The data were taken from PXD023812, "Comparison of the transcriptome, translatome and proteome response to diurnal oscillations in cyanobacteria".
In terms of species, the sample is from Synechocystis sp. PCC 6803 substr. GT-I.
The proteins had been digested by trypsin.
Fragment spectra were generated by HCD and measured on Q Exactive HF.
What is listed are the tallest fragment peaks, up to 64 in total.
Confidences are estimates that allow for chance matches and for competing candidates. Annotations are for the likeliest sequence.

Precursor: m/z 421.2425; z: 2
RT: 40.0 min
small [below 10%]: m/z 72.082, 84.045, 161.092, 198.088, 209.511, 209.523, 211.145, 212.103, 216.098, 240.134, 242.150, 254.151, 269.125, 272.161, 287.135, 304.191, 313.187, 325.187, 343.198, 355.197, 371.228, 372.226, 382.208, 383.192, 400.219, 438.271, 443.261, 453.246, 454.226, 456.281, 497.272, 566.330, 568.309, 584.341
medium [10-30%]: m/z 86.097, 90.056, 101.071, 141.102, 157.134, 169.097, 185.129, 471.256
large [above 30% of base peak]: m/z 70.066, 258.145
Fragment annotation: imm(P) 70.066, y3 258.145, imm(L/I) 86.097, a2 157.134, int PA 169.097, y1 90.056, imm(Q) 101.071, b2 185.129, int PA-CO 141.102, b5 471.256, b5-H2O 453.246, b6 584.341, b4 400.219, y2 161.092, b4-H2O 382.208, int QSA 287.135, b3 313.187, b5-NH3 454.226, int QSA-H2O 269.125, int SAL 272.161, int QS 216.098, y4 371.228, b4-NH3 383.192, imm(Q-NH3) 84.045, int QS-H2O 198.088, b6-H2O 566.330, int LQ 242.150, y3-H2O 240.134, int SAL-H2O 254.151, a5 443.261, a4 372.226, int LP 211.145
Top hit: ALQSALPAA
Confidence: 0.99
Also possible: -
Molecular formula: C37H64N10O12
Mass error: -0.1 ppm